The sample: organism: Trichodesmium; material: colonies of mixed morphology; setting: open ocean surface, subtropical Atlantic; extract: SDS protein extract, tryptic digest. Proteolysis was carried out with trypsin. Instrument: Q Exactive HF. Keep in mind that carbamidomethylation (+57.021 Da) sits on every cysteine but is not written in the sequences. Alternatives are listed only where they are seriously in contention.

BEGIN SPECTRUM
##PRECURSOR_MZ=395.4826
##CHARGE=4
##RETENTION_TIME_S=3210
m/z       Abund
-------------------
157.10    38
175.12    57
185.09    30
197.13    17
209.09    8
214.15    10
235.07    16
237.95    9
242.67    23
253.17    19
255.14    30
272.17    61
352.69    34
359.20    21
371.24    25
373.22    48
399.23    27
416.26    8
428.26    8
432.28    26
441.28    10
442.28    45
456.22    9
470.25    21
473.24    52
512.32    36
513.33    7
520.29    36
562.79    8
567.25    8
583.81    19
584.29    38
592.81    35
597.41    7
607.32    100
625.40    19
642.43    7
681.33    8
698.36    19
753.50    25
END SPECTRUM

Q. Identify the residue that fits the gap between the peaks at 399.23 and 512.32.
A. The peaks are 113.09 apart, matching leucine or isoleucine (L/I) with residue mass 113.08.

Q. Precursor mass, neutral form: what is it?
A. It comes to 1577.901 Da, via (m/z − 1.00728) × 4.

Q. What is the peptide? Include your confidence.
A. LREILKQPQNSPR
Confidence: confident
Runners-up: n/a

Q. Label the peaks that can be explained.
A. 157.10 -> internal-SP-CO, 175.12 -> y1+, 185.09 -> internal-SP, 253.17 -> b2-NH3+, 255.14 -> y2-NH3+, 272.17 -> y2+, 359.20 -> y3+, 371.24 -> a3+, 399.23 -> b3+, 432.28 -> b7-H2O++, 441.28 -> b7++, 456.22 -> y4-NH3+, 473.24 -> y4+, 512.32 -> b4+, 597.41 -> a5+, 625.40 -> b5+, 681.33 -> y6-NH3+, 698.36 -> y6+, 753.50 -> b6+

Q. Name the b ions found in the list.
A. b3, b4, b5, b6 and b7.

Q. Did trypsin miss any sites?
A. Missed cleavages: 2; C-terminal to R2 and K6.